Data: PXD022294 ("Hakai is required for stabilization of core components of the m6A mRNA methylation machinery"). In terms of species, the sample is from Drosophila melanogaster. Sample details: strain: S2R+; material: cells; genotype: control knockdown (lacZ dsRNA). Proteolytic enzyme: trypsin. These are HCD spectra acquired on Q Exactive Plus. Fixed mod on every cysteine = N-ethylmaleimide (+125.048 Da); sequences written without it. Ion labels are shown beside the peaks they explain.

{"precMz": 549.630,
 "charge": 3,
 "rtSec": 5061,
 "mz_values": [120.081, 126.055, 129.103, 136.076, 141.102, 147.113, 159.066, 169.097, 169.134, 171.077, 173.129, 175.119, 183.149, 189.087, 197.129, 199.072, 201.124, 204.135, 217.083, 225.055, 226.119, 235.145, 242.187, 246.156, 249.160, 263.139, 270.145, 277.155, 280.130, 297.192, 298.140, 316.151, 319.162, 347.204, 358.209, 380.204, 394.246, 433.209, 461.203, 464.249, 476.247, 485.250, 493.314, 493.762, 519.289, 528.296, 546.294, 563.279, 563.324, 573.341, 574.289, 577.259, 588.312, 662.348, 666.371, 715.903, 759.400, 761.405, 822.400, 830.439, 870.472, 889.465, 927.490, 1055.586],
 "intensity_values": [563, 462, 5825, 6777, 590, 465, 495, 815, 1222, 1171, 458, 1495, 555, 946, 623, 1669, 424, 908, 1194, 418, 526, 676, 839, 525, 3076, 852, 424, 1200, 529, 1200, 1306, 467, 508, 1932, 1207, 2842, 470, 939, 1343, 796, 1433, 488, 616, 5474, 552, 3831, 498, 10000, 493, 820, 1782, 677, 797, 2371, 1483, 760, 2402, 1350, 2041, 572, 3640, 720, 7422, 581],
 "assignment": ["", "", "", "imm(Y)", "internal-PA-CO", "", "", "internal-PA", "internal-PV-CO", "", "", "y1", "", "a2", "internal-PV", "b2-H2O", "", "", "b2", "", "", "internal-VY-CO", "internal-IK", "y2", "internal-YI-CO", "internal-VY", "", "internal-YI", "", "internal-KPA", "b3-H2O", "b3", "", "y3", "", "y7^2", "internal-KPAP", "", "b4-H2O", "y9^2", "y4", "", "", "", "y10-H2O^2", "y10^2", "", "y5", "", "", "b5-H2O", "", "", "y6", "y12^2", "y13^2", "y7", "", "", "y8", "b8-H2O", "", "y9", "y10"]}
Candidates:
* ESVYIKPAPVSETAR [confident, 99%]
Modified residues: none
Calculated monoisotopic mass: 1645.8675 Da
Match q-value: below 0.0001
Source protein: Intermembrane lipid transfer protein Vps13 (Vps13, A1Z713)
Species: Drosophila melanogaster
Precursor neutral mass: 1645.868 Da